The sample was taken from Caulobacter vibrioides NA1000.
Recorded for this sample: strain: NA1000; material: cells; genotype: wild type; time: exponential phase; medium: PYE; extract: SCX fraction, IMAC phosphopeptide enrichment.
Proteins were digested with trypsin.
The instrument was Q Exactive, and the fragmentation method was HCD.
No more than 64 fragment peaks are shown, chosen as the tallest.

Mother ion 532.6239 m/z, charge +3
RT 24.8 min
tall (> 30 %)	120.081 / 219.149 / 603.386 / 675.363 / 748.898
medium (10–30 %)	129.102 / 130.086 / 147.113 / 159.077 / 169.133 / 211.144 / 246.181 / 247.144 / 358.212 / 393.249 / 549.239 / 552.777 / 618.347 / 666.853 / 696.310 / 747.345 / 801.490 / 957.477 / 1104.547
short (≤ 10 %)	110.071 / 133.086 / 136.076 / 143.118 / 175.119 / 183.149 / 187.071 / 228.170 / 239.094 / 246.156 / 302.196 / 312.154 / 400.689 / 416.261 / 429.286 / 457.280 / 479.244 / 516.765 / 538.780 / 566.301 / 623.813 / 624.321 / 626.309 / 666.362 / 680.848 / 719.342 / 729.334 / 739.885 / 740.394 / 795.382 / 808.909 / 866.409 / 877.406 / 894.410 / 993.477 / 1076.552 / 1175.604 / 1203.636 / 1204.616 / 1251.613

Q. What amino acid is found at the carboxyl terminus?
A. Lysine (K)

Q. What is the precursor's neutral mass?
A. Multiplying (m/z − 1.00728) by 3 gives a neutral mass of 1594.850 Da.

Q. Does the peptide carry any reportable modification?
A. Modifications to report: none.

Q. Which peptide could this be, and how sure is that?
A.
1. VFNYRDPTPLFVK - secure

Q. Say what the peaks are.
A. y1 147.113; y2 246.181; y3 393.249; y5 603.386; y5++ 302.196; y7 801.490; y10++ 618.347; y11++ 675.363; y12++ 748.898; b2 247.144; b6 795.382; b8 993.477; y1-H2O 129.102; y1-NH3 130.086; y2-H2O 228.170; y11-H2O++ 666.362; a2 219.149; internal PL-CO 183.149; internal PL 211.144; internal PLF 358.212; internal PLFV 457.280; internal NYRD 549.239; imm(F) 120.081; imm(Y) 136.076

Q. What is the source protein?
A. Ribonuclease E (rne, A0A0H3CAR6), residues 313 to 325.

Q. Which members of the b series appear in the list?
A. b2, b6 and b8.

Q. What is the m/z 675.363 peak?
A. That's y11++ at m/z 675.363, in other words the last 11 residues (NYRDPTPLFVK), charge 2+.

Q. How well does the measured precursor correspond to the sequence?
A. m/z (calc) = 532.6242; error = -0.6 ppm.